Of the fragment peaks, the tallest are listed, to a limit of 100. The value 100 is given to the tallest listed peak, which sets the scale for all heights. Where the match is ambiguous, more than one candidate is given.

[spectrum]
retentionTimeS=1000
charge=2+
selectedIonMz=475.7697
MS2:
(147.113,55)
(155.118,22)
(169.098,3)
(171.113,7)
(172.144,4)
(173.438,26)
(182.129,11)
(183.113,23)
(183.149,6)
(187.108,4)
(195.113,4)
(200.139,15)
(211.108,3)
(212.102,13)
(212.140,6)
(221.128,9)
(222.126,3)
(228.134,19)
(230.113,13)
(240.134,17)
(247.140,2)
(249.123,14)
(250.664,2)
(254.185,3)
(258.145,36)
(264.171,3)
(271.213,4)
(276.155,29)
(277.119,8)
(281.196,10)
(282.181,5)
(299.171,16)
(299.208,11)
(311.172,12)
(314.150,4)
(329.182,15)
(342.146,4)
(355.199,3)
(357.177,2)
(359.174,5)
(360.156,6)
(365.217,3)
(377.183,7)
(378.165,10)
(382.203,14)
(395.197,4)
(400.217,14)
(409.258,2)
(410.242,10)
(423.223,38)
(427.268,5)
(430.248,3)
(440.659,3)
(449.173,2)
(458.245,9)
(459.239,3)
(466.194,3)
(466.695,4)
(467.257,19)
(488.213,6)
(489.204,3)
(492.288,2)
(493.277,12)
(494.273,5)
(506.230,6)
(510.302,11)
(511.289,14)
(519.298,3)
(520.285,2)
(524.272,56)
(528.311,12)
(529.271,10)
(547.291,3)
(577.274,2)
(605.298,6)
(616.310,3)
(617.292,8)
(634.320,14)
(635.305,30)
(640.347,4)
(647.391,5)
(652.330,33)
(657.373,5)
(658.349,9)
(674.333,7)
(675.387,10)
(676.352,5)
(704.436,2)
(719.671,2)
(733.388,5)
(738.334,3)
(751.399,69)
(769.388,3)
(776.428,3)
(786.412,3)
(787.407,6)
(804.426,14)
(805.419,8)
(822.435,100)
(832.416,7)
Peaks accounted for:
y7 822.44
y6 751.40
y4 524.27
y1 147.11
y3 423.22
y2-H2O 258.15
y5 652.33
y5-NH3 635.31
y2 276.16
b2-NH3 183.11
internal-VQ 228.13
precursor-NH3^2 467.26
internal-AVQ 299.17
internal-VQT 329.18
b2 200.14
y5-H2O 634.32
internal-TF 249.12
b5-NH3 511.29
internal-AVQT 400.22
b7 804.43
internal-QT-H2O 212.10
internal-QT 230.11
internal-VQT-H2O 311.17
b5 528.31
b2-H2O 182.13
b5-H2O 510.30
b3 299.21
internal-TFE 378.17
b3-H2O 281.20
b6 675.39
b4-NH3 410.24
b6-NH3 658.35
internal-TF-CO 221.13
internal-FE 277.12
internal-AV 171.11
internal-QTF 377.18
internal-TFE-H2O 360.16
b7-NH3 787.41
b6-H2O 657.37
b4 427.27
internal-QTF-H2O 359.17
y6-H2O 733.39
b3-NH3 282.18
a6 647.39
a3 271.21
a2 172.14
b7-H2O 786.41
a7 776.43
b4-H2O 409.26
Likeliest peptide: KAVQTFEK [secure]
Modifications: none
Monoisotopic mass: 949.5233 Da
Precursor mass error: +1.6 ppm
Intensity explained: 75%
Backbone bonds with an ion: 7 of 7
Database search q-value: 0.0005
Taxon: Clostridioides difficile
Observed mass: 949.525 Da

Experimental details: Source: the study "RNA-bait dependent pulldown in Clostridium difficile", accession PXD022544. The sample comes from Clostridioides difficile 630. Recorded for this sample: strain: 630; material: cell lysate; extract: RNA-bait pull-down eluate (streptavidin beads). For digestion, trypsin was used. Setup: Orbitrap Fusion, HCD.